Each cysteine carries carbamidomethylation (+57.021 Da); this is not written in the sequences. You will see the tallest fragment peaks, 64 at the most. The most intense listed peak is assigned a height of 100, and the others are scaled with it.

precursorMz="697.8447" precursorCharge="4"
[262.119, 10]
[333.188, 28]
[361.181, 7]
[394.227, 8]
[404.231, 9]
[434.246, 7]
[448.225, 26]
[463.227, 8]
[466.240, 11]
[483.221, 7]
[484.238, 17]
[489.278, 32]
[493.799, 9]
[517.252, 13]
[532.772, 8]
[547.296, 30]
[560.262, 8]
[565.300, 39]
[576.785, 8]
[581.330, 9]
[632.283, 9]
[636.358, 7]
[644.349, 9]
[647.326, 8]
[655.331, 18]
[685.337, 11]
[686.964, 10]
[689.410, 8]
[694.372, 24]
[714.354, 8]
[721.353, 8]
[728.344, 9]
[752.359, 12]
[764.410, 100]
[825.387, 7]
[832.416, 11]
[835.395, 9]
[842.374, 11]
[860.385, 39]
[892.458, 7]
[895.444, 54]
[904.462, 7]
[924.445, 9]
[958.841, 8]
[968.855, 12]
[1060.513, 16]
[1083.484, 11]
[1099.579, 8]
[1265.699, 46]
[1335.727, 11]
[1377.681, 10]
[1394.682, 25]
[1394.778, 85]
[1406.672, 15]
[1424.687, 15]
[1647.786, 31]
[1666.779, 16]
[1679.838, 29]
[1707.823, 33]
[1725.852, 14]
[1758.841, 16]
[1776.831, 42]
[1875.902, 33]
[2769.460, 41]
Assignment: NLHTVPGENPHLDPWSVMAGFGVWK (confidence 90%)
Mods: none | Calculated mass: 2787.3591 Da | Explained intensity: 46% | Cleavages seen: 10 of 24 | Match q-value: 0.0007 | Source protein: A disintegrin and metallopeptidase domain 4 (Adam4, Q8CGQ2) | Protein positions: 270-294 | Organism: Mus musculus | Residues the ladder does not order: N1-T4, P6-L12, P14-W15, S16-V17, A19-G20, G22-V23, W24-K25
Fragment matches: {"int. GFG": 262.119, "y2": 333.188, "y8 2+": 448.225, "int. PHLD": 463.227, "b4": 466.240, "y4": 489.278, "y10-NH3 2+": 532.772, "b5-H2O": 547.296, "b5": 565.300, "y5": 636.358, "b6-H2O": 644.349, "b12 2+": 655.331, "b14-H2O 2+": 752.359, "y7": 764.410, "y8": 895.444, "parent 2+": 1394.682, "b13-H2O": 1406.672, "b13": 1424.687, "b15": 1707.823, "b16-H2O": 1776.831, "b17-H2O": 1875.902}

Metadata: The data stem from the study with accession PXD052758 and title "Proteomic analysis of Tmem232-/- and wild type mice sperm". The sample was taken from Mus musculus. Conditions of this sample: material: sperm from caudal epididymis; time: 8 weeks old; multiplexed genotypes: Tmem232 knockout and wild type. The protein sample was treated with trypsin for digestion. Instrument used: timsTOF Pro. Note that fragments of known charge are reported as if singly charged.